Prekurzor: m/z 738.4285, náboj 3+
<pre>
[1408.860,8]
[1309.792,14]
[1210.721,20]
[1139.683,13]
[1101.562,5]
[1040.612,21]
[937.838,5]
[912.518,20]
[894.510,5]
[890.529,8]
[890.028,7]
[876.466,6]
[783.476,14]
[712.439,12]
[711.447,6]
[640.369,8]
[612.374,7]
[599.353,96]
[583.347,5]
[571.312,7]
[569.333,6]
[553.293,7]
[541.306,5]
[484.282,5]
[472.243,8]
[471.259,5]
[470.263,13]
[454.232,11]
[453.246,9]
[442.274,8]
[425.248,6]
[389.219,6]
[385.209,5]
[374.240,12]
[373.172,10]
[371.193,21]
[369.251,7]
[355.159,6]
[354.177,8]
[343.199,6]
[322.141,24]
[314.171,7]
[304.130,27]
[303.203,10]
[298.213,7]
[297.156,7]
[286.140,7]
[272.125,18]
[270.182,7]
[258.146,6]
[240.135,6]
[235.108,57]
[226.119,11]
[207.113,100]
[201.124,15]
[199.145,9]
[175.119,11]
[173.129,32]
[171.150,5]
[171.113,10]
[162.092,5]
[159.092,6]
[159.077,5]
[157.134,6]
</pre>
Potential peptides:
1. YASLGDVVVVAVKEAIPQAGVK | 99%
Precursor error: +7.7 ppm
Share of listed intensity explained: 80%
Backbone bonds with an ion: 14 of 21
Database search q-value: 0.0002
Source protein: Large ribosomal subunit protein uL14 (rplN, A0A0K2G9V3)
Residues: 32-53
Measured neutral mass: 2212.264 Da
Stretches of unproven order: Y1-A2, G5-V8, P17-Q18, G20-K22
Matched peaks: {"y3": 303.203, "y4": 374.240, "y6": 599.353, "y7": 712.439, "y8": 783.476, "y9": 912.518, "y10": 1040.612, "y11": 1139.683, "y12": 1210.721, "y13": 1309.792, "y14": 1408.860, "y18++": 890.028, "b2": 235.108, "b3": 322.141, "y9-H2O": 894.510, "b3-H2O": 304.130, "a2": 207.113, "int. AS": 159.077, "int. LG": 171.113, "int. VV-CO": 171.150, "int. SL-CO": 173.129, "int. VV": 199.145, "int. SL": 201.124, "int. PQ": 226.119, "int. KE-H2O": 240.135, "int. KE": 258.146, "int. VVA": 270.182, "int. GDV": 272.125, "int. LGD": 286.140, "int. PQA": 297.156, "int. VVV": 298.213, "int. DVV": 314.171, "int. PQAG": 354.177, "int. VVVA": 369.251, "int. GDVV": 371.193, "int. SLGD": 373.172, "int. LGDV": 385.209, "int. PQAGV": 453.246, "y18++ isotope": 890.529}

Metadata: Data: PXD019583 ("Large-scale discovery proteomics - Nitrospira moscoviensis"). This one is from Nitrospira moscoviensis. Conditions of this sample: strain: M-1; genome: NZ_CP011801.1; material: cells; medium: NOB mineral salts medium with nitrite; setting: membrane bioreactor, steady state; extract: membrane protein fraction (DDM solubilised). Protease: trypsin. Instrument | Q Exactive.